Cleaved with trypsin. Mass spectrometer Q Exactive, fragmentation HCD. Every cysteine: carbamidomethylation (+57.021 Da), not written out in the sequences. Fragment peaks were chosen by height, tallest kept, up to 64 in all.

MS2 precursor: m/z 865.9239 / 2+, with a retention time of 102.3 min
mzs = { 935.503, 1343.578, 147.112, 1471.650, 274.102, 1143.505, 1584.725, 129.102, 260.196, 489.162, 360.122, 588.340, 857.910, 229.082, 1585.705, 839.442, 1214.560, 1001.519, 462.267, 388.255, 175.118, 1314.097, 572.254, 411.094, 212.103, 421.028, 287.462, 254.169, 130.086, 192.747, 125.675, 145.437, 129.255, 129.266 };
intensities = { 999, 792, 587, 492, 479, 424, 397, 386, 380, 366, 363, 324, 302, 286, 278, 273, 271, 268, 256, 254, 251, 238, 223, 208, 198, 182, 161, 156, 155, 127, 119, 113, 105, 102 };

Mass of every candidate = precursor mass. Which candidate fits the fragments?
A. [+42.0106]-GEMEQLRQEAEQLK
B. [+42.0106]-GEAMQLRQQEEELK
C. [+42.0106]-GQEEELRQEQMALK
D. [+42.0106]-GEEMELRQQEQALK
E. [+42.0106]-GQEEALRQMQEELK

It is A, [+42.0106]-GEMEQLRQEAEQLK. Matching the b and y ions to the spectrum gives 14 for A, 5 for B, 5 for C, 9 for D and 4 for E.

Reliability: almost certain, 99%
Fragment matches: 129.102 y1-H2O+; 130.086 y1-NH3+; 147.112 y1+; 229.082 b2+; 260.196 y2+; 360.122 b3+; 388.255 y3+; 489.162 b4+; 572.254 b9++; 588.340 y5+; 1001.519 y8+; 1143.505 b9+; 1214.560 b10+; 1343.578 b11+; 1471.650 b12+; 1584.725 b13+